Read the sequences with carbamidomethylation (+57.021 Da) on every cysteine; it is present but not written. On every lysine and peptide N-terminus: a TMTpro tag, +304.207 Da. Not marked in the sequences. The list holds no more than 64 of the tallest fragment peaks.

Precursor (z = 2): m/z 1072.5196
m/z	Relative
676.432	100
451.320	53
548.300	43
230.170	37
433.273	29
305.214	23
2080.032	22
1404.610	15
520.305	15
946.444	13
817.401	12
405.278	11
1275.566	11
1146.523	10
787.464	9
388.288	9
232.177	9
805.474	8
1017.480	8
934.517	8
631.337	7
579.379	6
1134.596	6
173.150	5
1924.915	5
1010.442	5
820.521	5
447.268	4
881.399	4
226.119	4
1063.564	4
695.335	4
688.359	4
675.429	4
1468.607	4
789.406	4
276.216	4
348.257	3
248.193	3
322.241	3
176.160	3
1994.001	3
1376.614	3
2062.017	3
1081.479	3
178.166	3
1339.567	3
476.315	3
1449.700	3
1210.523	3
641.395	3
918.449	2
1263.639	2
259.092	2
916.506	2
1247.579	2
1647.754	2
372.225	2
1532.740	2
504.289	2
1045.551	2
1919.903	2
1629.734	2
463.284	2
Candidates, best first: {"QDM(ox)GEEAEEEPQK": 0.99}
Error: +0.5 ppm
Cleavages seen: 11 of 12
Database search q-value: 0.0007
Protein: Band 4.1-like protein 2 (EPB41L2, O43491)
Observed mass: 2143.025 Da
Residues the ladder does not order: G4-E5
Annotated peaks: internal-PQ at 226.119; internal-EE at 259.092; tag ion at 305.214; a1 at 405.278; b1 at 433.273; y1 at 451.320; a2 at 520.305; b2 at 548.300; y2 at 579.379; b3-CH4SO at 631.337; y3 at 676.432; b4-CH4SO at 688.359; b3 at 695.335; y4-H2O at 787.464; y4 at 805.474; b5-CH4SO at 817.401; b5 at 881.399; y5-H2O at 916.506; y5 at 934.517; b6-CH4SO at 946.444; b6 at 1010.442; b7-CH4SO at 1017.480; y6-H2O at 1045.551; y6 at 1063.564; b7 at 1081.479; y7 at 1134.596; b8-CH4SO at 1146.523; b8 at 1210.523; y8 at 1263.639; b9-CH4SO at 1275.566; b9 at 1339.567; b10-CH4SO at 1404.610; y10 at 1449.700; b10 at 1468.607; y11-CH4SO at 1532.740

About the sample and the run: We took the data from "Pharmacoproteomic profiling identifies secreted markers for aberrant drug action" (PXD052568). The sample was prepared from Homo sapiens. Sample conditions: strain: HepaRG. Protein cleavage by trypsin.